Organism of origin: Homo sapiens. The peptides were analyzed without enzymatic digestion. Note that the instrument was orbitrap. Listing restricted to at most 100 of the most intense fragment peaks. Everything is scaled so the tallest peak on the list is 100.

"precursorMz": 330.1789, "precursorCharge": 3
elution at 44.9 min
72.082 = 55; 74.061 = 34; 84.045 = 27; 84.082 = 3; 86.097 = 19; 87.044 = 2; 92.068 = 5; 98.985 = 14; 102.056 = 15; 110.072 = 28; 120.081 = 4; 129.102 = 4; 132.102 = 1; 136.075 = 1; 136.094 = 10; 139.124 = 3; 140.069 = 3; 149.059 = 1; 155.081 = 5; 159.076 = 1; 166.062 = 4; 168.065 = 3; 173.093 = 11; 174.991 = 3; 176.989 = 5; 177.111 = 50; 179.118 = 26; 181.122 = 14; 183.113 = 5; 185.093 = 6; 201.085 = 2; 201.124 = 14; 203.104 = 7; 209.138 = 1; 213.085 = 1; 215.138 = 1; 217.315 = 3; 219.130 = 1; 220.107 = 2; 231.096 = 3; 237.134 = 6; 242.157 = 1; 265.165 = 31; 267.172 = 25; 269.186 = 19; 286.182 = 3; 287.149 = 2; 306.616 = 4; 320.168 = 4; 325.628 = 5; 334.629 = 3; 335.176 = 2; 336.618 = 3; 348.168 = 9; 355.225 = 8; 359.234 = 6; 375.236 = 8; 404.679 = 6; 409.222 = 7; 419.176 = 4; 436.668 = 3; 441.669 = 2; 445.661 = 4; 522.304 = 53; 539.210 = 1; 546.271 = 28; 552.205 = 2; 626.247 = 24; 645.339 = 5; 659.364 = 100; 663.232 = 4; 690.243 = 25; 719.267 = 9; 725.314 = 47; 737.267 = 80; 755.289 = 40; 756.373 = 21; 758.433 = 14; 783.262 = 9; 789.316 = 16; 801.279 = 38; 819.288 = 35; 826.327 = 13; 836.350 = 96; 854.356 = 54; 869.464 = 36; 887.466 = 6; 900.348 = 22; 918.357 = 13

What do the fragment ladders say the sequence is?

A precursor at m/z 330.1789 with charge 3+ means a neutral mass of 987.515 Da.

Take water plus a proton (19.018) as the start and read the y series from the C-terminus:
y1 132.102: +113.084 = L/I
y2 219.130: +87.028 = S
y3 375.236: +156.106 = R
y4 522.304: +147.068 = F
y5 659.364: +137.060 = H
y6 758.433: +99.069 = V
y7 887.466: +129.033 = E
What remains between the final y ion and the whole peptide (MH+)? 101.06 = T

The matching peptide is TEVHFRSI; 987.514 Da is its calculated mass. Caveat: nothing in these steps tells L from I.

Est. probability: 99%
Peak identities: 659.364 y5, 72.082 V immonium, 522.304 y4, 869.464 y7-H2O, 74.061 a1, 110.072 H immonium, 84.045 E-H2O immonium, 179.118 y3-H2O++, 86.097 L/I immonium, 102.056 E immonium, 758.433 y6, 201.124 y2-H2O, 375.236 y3, 203.104 a2, 887.466 y7, 120.081 F immonium, 231.096 b2, 213.085 b2-H2O, 132.102 y1, 219.130 y2